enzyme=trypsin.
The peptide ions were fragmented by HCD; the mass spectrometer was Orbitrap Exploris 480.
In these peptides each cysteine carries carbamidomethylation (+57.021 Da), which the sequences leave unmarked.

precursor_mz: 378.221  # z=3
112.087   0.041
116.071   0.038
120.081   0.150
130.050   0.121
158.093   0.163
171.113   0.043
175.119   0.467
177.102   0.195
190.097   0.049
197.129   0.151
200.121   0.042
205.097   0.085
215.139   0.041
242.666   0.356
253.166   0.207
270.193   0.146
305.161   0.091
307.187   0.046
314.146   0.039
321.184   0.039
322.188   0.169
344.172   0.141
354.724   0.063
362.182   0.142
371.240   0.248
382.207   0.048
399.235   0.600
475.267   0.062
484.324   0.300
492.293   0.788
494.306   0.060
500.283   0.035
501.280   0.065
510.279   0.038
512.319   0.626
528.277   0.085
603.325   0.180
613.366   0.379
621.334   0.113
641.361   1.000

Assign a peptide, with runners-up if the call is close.
LRELELGFR
Assignment confidence: confident

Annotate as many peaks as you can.
y1+ +R at 175.119, y2+ +F at 322.188, y4+ +LG at 492.293, y5+ +E at 621.334, b2+ +LR at 270.193, b3+ +E at 399.235, b3++ at 200.121, b4+ +L at 512.319, b5+ +E at 641.361, b5++ at 321.184, y1-NH3+ at 158.093, y2-NH3+ at 305.161, y3-NH3+ at 362.182, y4-NH3+ at 475.267, y5-H2O+ at 603.325, y8-H2O++ at 501.280, b2-NH3+ at 253.166, b3-NH3+ at 382.207, b4-H2O+ at 494.306, a3+ at 371.240, a4+ at 484.324, a5+ at 613.366, int. LG at 171.113, int. GF-CO at 177.102, int. GF at 205.097, int. RELE at 528.277, Imm-R-NH3 at 112.087, Imm-F at 120.081

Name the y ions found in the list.
y1, y2, y4 and y5.